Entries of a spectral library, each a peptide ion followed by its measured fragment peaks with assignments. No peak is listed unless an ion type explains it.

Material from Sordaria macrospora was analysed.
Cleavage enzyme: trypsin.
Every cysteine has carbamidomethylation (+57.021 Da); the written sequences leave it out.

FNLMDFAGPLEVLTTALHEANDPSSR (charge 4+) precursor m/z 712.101
211.1433	4 internal PL
229.1173	2 internal EV
234.1234	2 a2
243.1338	3 internal LE
245.0918	4 b2-NH3
256.1282	4 internal TTA-H2O
262.1188	23 b2
268.1650	3 internal GPL
274.1386	2 internal TTA
340.1860	10 internal PLE
375.2020	11 b3
397.2054	6 internal GPLE
428.2228	2 y4-H2O
429.2074	2 y4-NH3
446.2350	100 y4
563.2649	3 y10++
604.2479	3 b5-NH3
621.2671	5 b5
675.3007	7 y6
746.3405	21 y7
747.8690	3 y14-NH3++
751.3137	5 b6-NH3
768.3351	6 b6
797.4017	3 y15-NH3++
822.3416	3 b7-NH3
839.3708	4 b7
861.9189	3 y16-NH3++
875.3891	18 y8
878.3840	3 b8-H2O
879.3646	9 b8-NH3
896.3960	21 b8
993.4479	2 b9
1012.4434	54 y9
1106.5154	4 b10
1125.5294	11 y10
1196.5579	15 y11
1218.5354	3 b11-NH3
1235.5635	7 b11
1297.5985	20 y12
1380.6278	2 y13-H2O
1398.6566	53 y13
1511.7501	41 y14
1610.8152	29 y15
1739.8512	23 y16
1852.9247	8 y17
1949.9790	9 y18
Certainty: 99%

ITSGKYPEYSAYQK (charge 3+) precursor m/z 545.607
129.1021	42 y1-H2O
130.0863	5 y1-NH3
136.0754	14 imm(Y)
145.0602	2 internal SG
147.1127	6 y1
171.0763	3 internal TS-H2O
187.1439	26 a2
189.0865	2 internal TS
197.1276	4 b2-H2O
215.1386	11 b2
227.1016	4 internal PE
257.1605	3 y2-H2O
258.1440	5 y2-NH3
273.1550	9 internal SGK
275.1704	4 y2
292.1283	4 internal YQ
349.1867	2 internal GKY
374.2039	4 b7++
390.1654	4 internal YPE
436.2185	26 internal SGKY
438.2335	8 y3
477.1990	2 internal PEYS
493.2343	3 y8++
509.2733	8 y4
548.2329	3 internal PEYSA
596.3035	13 y5
710.8329	2 y12++
711.2998	6 internal PEYSAY
759.3671	13 y6
761.3620	5 y13++
888.4100	6 y7
967.4423	4 y8-H2O
968.4277	3 y8-NH3
985.4617	100 y8
1148.5232	28 y9
Certainty: 99%

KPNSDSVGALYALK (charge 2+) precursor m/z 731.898
101.1075	9 a1
129.1019	79 y1-H2O
130.0859	28 y1-NH3
136.0754	66 imm(Y)
147.1124	66 y1
208.1432	4 b2-H2O
209.1275	5 b2-NH3
212.1018	19 internal PN
226.1544	27 b2
228.1341	5 internal VGA
235.1075	4 internal YA
242.1857	9 y2-H2O
260.1961	56 y2
299.1342	4 internal PNS
322.1856	13 b3-H2O
331.2327	36 y3
348.1911	5 internal ALY
414.1621	15 internal PNSD
428.7128	4 b9++
485.2560	5 b10++
494.2977	31 y4
542.2564	17 b5
566.7778	5 b11++
602.2921	5 b12++
607.3839	15 y5
667.8472	28 y13++
722.8940	29 precursor-H2O++
723.3851	28 precursor-NH3++
735.4411	34 y7
785.3757	4 b8
834.5045	18 y8
838.3901	4 b9-H2O
856.4142	55 b9
921.5504	34 y9
951.4791	5 b10-H2O
952.4644	13 b10-NH3
969.5018	100 b10
1036.5583	17 y10
1115.5349	5 b11-NH3
1123.5979	39 y11
1132.5569	24 b11
1185.5851	10 b12-H2O
1203.6003	84 b12
1220.6127	6 y12-NH3
1237.6403	48 y12
1298.6713	4 b13-H2O
1316.6895	34 b13
1334.6880	79 y13
Certainty: 99%

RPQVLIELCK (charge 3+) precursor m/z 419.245
101.0714	5 imm(Q)
102.0550	4 imm(E)
129.1024	9 y1-H2O
130.0865	2 y1-NH3
133.0431	11 imm(C(cam))
147.1128	10 y1
191.6131	6 b3++
199.1804	6 internal LI-CO
215.1394	7 internal IE-CO
226.1175	2 internal PQ
227.1754	1 internal LI
241.1472	4 b4++
243.1336	13 internal IE
254.1611	20 b2
274.1212	7 internal LC
289.1326	6 y2-H2O
290.1175	4 y2-NH3
297.6899	2 b5++
307.1430	44 y2
331.6814	2 y5++
356.2172	7 internal LIE
364.2090	6 b3-H2O
365.1958	2 b3-NH3
382.2192	52 b3
385.1530	2 internal ELC-H2O
403.1630	4 internal ELC
453.2925	55 a4
464.2597	2 b4-NH3
481.2883	100 b4
531.2589	21 y4-H2O
549.2708	49 y4
594.3722	62 b5
662.3517	60 y5
707.4542	7 b6
775.4376	10 y6
Certainty: 99%

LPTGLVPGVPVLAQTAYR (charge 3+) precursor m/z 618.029
136.0760	5 imm(Y)
155.0817	5 internal PG
157.1333	1 internal LA-CO
158.0918	1 y1-NH3
169.1336	37 internal VP-CO
175.1194	9 y1
185.1291	2 internal LA
197.1286	32 internal VP
238.1177	2 internal PTG-H2O
254.1502	8 internal VPG
256.1300	2 internal PTG
310.2109	9 internal LVP
321.1583	2 y2-NH3
338.1821	5 y2
341.2185	4 a4
367.2357	5 internal GLVP
369.2129	15 b4
381.2495	4 internal PVLA
409.2192	7 y3
450.2720	5 internal PGVPV
454.3015	4 a5
468.2821	26 internal PTGLV
482.2991	10 b5
509.7843	7 y9++
510.2678	25 y4
553.3706	11 a6
563.3564	3 b6-H2O
581.3646	29 b6
620.3123	2 y5-H2O
621.3029	6 y5-NH3
638.3230	30 y5
691.3448	3 y6-H2O
707.4426	2 a8
709.3653	69 y6
717.4308	6 b8-H2O
735.4385	35 b8
805.4252	3 y7-NH3
822.4467	100 y7
834.5087	56 b9
921.5130	22 y8
931.5605	2 b10
1018.5689	41 y9
1030.6310	13 b11
Certainty: 99%

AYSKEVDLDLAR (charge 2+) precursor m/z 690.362
102.0549	1 imm(E)
136.0756	23 imm(Y)
158.0930	1 y1-NH3
175.1186	14 y1
198.1233	10 internal SK-H2O
207.1127	37 a2
216.1341	40 internal SK
235.1072	17 b2
246.1552	3 y2
322.1399	8 b3
327.1665	5 internal SKE-H2O
345.1778	8 internal SKE
359.2384	30 y3
444.2454	3 internal SKEV
450.2348	2 b4
474.2665	8 y4
529.7938	7 y9++
561.2636	8 b5-H2O
573.3081	9 y10++
579.2794	16 b5
587.3511	31 y5
654.8412	3 y11++
678.3463	4 b6
702.3761	38 y6
793.3611	2 b7
801.4501	69 y7
912.4750	10 y8-H2O
930.4845	100 y8
1058.5820	21 y9
1145.6118	34 y10
Certainty: 99%